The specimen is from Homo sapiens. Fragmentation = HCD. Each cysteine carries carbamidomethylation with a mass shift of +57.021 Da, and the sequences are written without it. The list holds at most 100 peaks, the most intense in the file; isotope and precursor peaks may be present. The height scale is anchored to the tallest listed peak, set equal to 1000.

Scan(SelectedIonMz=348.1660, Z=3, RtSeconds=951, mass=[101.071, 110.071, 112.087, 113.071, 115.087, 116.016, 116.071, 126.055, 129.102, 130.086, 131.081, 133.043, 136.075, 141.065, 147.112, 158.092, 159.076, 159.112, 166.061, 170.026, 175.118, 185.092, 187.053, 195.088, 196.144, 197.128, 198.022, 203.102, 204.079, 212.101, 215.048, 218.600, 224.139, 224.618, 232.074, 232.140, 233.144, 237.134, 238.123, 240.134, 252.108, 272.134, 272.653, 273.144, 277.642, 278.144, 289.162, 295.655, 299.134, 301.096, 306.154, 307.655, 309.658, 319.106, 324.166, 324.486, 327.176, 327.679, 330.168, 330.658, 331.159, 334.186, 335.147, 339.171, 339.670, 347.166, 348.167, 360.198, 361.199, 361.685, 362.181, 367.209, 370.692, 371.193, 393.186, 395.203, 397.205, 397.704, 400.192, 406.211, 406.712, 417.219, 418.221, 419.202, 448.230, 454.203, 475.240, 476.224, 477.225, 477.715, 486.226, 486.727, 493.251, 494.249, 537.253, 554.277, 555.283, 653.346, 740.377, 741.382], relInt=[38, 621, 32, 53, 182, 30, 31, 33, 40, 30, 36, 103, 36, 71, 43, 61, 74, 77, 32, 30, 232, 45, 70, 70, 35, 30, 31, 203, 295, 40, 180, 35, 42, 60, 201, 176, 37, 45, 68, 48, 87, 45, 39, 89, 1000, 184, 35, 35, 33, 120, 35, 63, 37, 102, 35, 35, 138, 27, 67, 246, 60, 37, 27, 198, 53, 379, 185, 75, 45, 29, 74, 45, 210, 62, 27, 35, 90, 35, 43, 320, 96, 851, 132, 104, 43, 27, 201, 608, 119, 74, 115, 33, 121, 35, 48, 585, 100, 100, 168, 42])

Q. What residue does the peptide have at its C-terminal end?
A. Residue: arginine (R).

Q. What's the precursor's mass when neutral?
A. By the relation M = (m/z − 1.00728) × 3, M is 1041.476 Da.

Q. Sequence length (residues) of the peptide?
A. 10 residues long.

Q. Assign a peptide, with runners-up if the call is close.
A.
1) ACASVHGANR	confident

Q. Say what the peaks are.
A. 110.071 imm(H), 112.087 imm(R-NH3), 131.081 int. AS-CO, 133.043 imm(C(cam)), 141.065 int. AS-H2O, 158.092 y1-NH3+, 159.076 int. AS, 175.118 y1+, 195.088 int. HG, 204.079 a2+, 232.074 b2+, 237.134 int. VH, 272.134 y2-NH3+, 277.642 y5++, 278.144 y5++ M+1, 289.162 y2+, 301.096 int. CAS-H2O, 306.154 int. SVH-H2O, 319.106 int. CAS, 324.166 int. SVH, 324.486 y9+++, 327.176 y6++, 327.679 y6++ M+1, 348.167 precursor+++, 360.198 y3+, 361.685 y7-H2O++, 362.181 y7-NH3++, 370.692 y7++, 371.193 y7++ M+1, 395.203 int. ASVH, 397.205 y8-H2O++, 397.704 y8-H2O++ M+1, 400.192 y4-NH3+, 406.211 y8++, 406.712 y8++ M+1, 417.219 y4+, 418.221 y4+ M+1, 477.715 y9-NH3++, 486.226 y9++, 486.727 y9++ M+1, 537.253 y5-NH3+, 554.277 y5+, 555.283 y5+ M+1, 653.346 y6+, 740.377 y7+, 741.382 y7+ M+1